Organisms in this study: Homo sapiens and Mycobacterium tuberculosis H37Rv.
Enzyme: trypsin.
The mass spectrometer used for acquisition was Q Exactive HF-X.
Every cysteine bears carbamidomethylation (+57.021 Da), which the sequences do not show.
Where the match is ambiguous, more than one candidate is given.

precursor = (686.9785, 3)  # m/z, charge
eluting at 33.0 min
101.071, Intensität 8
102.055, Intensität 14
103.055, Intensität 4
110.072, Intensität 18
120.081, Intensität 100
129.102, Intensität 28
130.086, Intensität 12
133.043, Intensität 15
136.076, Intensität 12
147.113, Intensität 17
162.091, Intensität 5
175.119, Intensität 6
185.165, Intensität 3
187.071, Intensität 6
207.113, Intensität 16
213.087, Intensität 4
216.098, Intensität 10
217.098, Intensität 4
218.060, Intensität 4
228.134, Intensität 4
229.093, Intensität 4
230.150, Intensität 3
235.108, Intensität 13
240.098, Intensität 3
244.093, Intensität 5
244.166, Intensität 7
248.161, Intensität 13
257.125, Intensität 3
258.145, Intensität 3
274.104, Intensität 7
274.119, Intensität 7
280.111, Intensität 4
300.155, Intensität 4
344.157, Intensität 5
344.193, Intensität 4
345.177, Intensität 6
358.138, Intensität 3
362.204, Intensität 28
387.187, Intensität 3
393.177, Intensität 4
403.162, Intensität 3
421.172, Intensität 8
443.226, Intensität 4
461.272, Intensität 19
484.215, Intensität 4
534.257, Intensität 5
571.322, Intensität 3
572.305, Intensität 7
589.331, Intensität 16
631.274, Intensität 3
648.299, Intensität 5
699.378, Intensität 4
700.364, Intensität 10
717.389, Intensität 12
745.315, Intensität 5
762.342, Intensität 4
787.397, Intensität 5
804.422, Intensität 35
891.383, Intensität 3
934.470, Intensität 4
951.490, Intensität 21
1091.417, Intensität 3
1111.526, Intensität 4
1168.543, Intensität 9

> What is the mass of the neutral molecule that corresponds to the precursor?
2057.914 Da = 3 × (m/z − 1.00728).

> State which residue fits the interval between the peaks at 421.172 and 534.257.
The observed gap, 113.085, agrees with the residue mass of leucine or isoleucine (L/I), 113.084.

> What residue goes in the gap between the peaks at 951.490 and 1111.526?
That is a gap of 160.036, so it matches cysteine (C) with carbamidomethylation (residue mass 160.031).

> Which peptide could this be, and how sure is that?
FSGELNNEGCFSQQVNTK
Estimated probability: 99%

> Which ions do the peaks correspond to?
mz,ion
101.071,Imm-Q
102.055,Imm-E
120.081,Imm-F
129.102,y1-H2O
130.086,y1-NH3
133.043,Imm-C(cam)
147.113,y1
187.071,int GE
207.113,a2
216.098,int SQ
217.098,b2-H2O
218.060,int GC
228.134,int LN
229.093,int NN
230.150,y2-H2O
235.108,b2
244.093,int NE
248.161,y2
257.125,int QQ
274.104,int SGE
274.119,b3-H2O
300.155,int GEL
344.157,int SQQ
344.193,y3-H2O
345.177,y3-NH3
358.138,int NNE
362.204,y3
387.187,int SGEL
393.177,a4
403.162,b4-H2O
421.172,b4
443.226,int SQQV
461.272,y4
534.257,b5
571.322,y5-H2O
572.305,y5-NH3
589.331,y5
631.274,b6-NH3
648.299,b6
699.378,y6-H2O
700.364,y6-NH3
717.389,y6
745.315,b7-NH3
762.342,b7
787.397,y7-NH3
804.422,y7
891.383,b8
934.470,y8-NH3
951.490,y8
1091.417,b10-NH3
1111.526,y9
1168.543,y10

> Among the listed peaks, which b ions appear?
b2, b4, b5, b6, b7 and b8.